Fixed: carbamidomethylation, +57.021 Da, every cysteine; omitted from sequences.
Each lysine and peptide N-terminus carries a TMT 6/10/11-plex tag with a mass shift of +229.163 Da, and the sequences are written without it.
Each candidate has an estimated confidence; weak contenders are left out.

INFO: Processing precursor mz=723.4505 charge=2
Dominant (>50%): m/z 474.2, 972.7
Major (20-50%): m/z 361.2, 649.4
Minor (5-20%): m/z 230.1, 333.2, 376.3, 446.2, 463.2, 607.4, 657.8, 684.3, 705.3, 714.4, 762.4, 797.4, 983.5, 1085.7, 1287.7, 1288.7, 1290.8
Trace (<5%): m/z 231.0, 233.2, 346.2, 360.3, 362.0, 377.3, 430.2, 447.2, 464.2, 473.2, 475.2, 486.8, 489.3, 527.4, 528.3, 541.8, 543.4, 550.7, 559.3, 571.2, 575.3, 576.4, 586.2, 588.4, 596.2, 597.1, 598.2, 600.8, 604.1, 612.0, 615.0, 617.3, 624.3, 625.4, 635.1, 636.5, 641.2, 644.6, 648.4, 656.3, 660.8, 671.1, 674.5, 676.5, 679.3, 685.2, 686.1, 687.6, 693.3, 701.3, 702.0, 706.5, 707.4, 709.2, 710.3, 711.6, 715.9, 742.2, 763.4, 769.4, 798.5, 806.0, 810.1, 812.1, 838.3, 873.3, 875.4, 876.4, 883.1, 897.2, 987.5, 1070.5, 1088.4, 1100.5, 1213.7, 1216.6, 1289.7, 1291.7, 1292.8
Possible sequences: {"MLPLIWSK": "99%"}
PTMs: only the fixed ones; Theoretical neutral mass: 1444.8882 Da; Error: -1.2 ppm; Neutral mass: 1444.886 Da
Labelled peaks: 972.7 -> y(6), 474.2 -> b(2), 361.2 -> b(1), 649.4 -> y(3), 1085.7 -> y(7), 797.4 -> b(5), 463.2 -> y(2), 714.4 -> prec-H2O^2, 684.3 -> b(4), 333.2 -> a(1), 762.4 -> y(4), 446.2 -> a(2) or y(2)-NH3, 376.3 -> y(1), 983.5 -> b(6), 475.2 -> b(2) M+1, 875.4 -> y(5), 362.0 -> b(1) M+1, 1070.5 -> b(7), 769.4 -> a(5), 571.2 -> b(3), 685.2 -> b(4) M+1, 486.8 -> y(6)^2, 798.5 -> b(5) M+1, 377.3 -> y(1) M+1, 464.2 -> y(2) M+1, 876.4 -> y(5) M+1, 763.4 -> y(4) M+1

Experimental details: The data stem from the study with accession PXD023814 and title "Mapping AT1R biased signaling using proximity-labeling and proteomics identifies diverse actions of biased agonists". Derived from Homo sapiens. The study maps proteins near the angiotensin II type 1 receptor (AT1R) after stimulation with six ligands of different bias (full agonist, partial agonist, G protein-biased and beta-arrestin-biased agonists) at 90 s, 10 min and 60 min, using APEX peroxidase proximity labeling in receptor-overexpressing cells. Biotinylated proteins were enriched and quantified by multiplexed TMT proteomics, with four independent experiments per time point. Sample details: material: cells (streptavidin-enriched proximity-labeled proteins); genotype: doxycycline-inducible AT1R-APEX overexpression; extract: biotin-streptavidin enrichment; method: TMT multiplexed labeling, Orbitrap. Digestion of the proteins employed trypsin. Precursors were fragmented using CID. Low-resolution MS/MS; allow 0.5 m/z on fragment masses.